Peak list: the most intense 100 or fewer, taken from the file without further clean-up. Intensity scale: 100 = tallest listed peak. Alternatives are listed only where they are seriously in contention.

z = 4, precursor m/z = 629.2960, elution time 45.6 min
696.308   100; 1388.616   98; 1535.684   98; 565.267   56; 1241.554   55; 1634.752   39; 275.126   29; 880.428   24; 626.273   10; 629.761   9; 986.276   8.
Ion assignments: 565.27 y4, 696.31 y5, 880.43 y7, 275.13 b2, 1241.55 b10, 1388.62 b11, 1535.68 b12, 1634.75 b13
Best candidate: HHPFHLHGYDFFVIAMDQFR (0.90)
Chemical formula: C120H160N32O27S | Monoisotopic mass: 2513.1851 Da | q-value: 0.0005 | Observed mass: 2513.155 Da | Specificity: one end was not made by the enzyme | Residues whose order the peaks leave open: P3-D10, I14-A15, D17-R20

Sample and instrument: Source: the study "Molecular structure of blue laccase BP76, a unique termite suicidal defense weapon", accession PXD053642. Derived from Neocapritermes taracua. Digestion: trypsin. Acquired on timsTOF SCP.